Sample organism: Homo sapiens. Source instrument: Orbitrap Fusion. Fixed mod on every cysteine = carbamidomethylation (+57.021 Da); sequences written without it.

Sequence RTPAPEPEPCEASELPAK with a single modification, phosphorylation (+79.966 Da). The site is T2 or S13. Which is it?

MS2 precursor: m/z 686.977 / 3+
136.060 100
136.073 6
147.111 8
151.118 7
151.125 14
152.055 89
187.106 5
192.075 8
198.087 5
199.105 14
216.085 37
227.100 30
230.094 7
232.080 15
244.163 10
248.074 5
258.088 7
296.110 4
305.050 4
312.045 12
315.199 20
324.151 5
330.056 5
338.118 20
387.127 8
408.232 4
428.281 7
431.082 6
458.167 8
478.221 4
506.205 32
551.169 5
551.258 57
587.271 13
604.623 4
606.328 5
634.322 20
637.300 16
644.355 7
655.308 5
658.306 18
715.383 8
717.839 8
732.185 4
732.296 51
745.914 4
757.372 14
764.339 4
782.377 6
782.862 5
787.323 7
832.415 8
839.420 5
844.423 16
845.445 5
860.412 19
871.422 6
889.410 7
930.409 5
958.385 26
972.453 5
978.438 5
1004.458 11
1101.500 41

With the modification at T2, the peptide reads RT[Phospho]PAPEPEPCEASELPAK. Agreement with y10^2 at 551.258, b6 at 732.296 and y10 at 1101.500 is found for T2 but not for S13.

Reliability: 99%
Peak labels: 147.111 y1, 315.199 y3, 428.281 y4, 644.355 y6, 715.383 y7, 844.423 y8, 1004.458 y9, 1101.500 y10, 551.258 y10^2, 338.118 b2, 506.205 b4, 732.296 b6, 958.385 b8, 655.308 y12-H2O^2, 408.232 b4-H3PO4, 634.322 b6-H3PO4, 860.412 b8-H3PO4, 324.151 internal-PEP, 387.127 internal-EPC, 458.167 internal-PCEA